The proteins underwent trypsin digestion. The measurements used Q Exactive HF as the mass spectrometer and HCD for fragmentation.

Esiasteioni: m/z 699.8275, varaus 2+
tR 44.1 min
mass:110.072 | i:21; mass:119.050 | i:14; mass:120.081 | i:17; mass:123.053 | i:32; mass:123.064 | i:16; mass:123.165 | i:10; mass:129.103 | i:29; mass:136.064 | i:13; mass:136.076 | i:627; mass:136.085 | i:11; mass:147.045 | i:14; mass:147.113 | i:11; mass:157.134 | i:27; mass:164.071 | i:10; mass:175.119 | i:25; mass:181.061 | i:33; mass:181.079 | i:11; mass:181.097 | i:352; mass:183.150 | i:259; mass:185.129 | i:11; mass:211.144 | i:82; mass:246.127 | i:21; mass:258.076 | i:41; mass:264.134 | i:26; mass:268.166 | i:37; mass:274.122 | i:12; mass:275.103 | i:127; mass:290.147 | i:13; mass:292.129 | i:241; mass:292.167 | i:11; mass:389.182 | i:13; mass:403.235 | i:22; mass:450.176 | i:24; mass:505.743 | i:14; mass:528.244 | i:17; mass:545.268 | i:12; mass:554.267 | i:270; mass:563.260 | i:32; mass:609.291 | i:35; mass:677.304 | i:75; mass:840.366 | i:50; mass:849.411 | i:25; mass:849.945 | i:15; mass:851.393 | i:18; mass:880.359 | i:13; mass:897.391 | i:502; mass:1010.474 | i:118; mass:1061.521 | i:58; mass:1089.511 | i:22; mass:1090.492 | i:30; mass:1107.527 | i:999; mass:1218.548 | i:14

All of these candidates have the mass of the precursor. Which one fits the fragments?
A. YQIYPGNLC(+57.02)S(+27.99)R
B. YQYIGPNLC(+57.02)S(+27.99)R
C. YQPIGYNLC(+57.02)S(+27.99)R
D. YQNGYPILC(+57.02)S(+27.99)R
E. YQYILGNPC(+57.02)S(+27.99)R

C

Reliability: 90%
Identified fragments:
  175.12 y1 +R
  290.15 y2 +S(+27.99)
  450.18 y3 +C(+57.02)
  563.26 y4 +L
  677.30 y5 +N
  840.37 y6 +Y
  897.39 y7 +G
  1010.47 y8 +I
  505.74 y8^2
  1107.53 y9 +P
  554.27 y9^2
  292.13 b2 +YQ
  389.18 b3 +P
  880.36 y7-NH3
  1089.51 y9-H2O
  1090.49 y9-NH3
  1218.55 y10-NH3
  609.29 y10-H2O^2
  274.12 b2-H2O
  275.10 b2-NH3
  264.13 a2
  183.15 int(PI-CO)
  211.14 int(PI)
  268.17 int(PIG)
  136.08 imm(Y)